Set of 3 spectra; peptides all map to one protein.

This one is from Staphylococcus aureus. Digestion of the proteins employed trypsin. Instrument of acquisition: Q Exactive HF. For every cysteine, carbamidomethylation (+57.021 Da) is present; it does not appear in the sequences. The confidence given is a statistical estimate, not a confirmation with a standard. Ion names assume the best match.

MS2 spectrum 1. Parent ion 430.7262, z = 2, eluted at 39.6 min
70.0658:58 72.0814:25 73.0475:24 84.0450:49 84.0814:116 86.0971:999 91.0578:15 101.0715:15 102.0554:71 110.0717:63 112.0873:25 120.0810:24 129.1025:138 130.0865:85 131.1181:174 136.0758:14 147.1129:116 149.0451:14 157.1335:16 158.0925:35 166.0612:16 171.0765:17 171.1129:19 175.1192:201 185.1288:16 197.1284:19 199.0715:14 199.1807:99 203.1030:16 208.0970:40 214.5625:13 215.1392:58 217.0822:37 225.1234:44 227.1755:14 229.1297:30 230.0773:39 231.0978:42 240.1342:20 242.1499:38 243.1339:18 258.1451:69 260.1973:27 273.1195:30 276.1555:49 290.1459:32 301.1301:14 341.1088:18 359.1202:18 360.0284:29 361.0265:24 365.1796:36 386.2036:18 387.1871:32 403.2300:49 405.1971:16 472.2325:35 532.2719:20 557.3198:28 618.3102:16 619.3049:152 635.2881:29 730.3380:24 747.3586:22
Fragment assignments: y1 at 175.12, y2 at 290.15, y3 at 403.23, y4 at 532.27, y5 at 619.30, y6 at 747.36, b2 at 242.15, y1-NH3 at 158.09, y2-NH3 at 273.12, y3-NH3 at 386.20, y6-NH3 at 730.34, y6-H2O++ at 365.18, b2-NH3 at 225.12, SE-H2O internal at 199.07, EL-CO internal at 215.14, SE internal at 217.08, EL internal at 243.13, E-H2O immonium at 84.05, L/I immonium at 86.10, Q immonium at 101.07, E immonium at 102.06, R-NH3 immonium at 112.09
Interpretation: LQSELDR
Probability: 0.99

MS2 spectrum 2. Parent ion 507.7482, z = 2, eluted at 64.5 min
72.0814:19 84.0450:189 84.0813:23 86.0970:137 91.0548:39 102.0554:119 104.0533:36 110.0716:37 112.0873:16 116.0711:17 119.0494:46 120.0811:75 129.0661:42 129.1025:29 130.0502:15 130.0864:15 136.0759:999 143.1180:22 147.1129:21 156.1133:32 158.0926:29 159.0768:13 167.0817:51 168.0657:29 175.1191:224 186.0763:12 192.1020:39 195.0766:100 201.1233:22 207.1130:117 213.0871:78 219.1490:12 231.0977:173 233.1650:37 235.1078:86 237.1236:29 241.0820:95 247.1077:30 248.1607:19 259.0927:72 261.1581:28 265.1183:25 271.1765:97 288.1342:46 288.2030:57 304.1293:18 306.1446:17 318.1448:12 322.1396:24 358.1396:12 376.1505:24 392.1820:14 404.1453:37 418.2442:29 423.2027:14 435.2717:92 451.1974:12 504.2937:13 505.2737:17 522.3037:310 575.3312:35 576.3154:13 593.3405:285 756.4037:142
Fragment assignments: y1 at 175.12, y2 at 288.20, y3 at 435.27, y4 at 522.30, y5 at 593.34, y6 at 756.40, b2 at 259.09, y1-NH3 at 158.09, y2-NH3 at 271.18, y3-NH3 at 418.24, y4-H2O at 504.29, y4-NH3 at 505.27, y5-H2O at 575.33, y5-NH3 at 576.32, b2-H2O at 241.08, b3-H2O at 404.15, a1 at 102.06, a2 at 231.10, AS internal at 159.08, YA-CO internal at 207.11, FI-CO internal at 233.17, YA internal at 235.11, FI internal at 261.16, ASF-H2O internal at 288.13, YAS-H2O internal at 304.13, ASF internal at 306.14, YAS internal at 322.14, E-H2O immonium at 84.05, L/I immonium at 86.10, R-NH3 immonium at 112.09, F immonium at 120.08, Y immonium at 136.08
Interpretation: EEYASFIR
Probability: 0.99

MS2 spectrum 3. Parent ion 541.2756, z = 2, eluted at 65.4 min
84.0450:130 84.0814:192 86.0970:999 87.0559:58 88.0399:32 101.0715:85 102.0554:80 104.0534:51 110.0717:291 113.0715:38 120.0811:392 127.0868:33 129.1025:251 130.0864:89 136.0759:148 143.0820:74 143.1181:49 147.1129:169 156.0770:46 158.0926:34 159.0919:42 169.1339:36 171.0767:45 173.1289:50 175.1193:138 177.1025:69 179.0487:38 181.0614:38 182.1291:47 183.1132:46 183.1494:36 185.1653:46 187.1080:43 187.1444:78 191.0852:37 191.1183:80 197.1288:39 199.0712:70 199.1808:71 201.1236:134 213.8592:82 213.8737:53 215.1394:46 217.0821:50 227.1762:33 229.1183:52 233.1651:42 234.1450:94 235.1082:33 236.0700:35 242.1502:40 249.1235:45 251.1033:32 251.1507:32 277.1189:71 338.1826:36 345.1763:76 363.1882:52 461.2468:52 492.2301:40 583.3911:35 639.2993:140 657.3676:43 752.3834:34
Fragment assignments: y1 at 147.11, y2 at 234.15, y3 at 363.19, y4 at 492.23, y5 at 639.30, y6 at 752.38, b2 at 217.08, y1-H2O at 129.10, y1-NH3 at 130.09, y3-H2O at 345.18, b2-H2O at 199.07, a1 at 102.06, SL-CO internal at 173.13, SL-H2O internal at 183.11, LI-CO internal at 199.18, SL internal at 201.12, LI internal at 227.18, FE-CO internal at 249.12, FE internal at 277.12, E-H2O immonium at 84.05, K-NH3 immonium at 84.08, L/I immonium at 86.10, F immonium at 120.08
Interpretation: ESLIFEESK
Probability: 0.99

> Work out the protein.
Valine--tRNA ligase (valS, Q931Q1).

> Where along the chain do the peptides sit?
EEYASFIR (120-127), ESLIFEESK (712-720), LQSELDR (825-831).

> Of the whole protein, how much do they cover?
Coverage 3% (24/876 residues).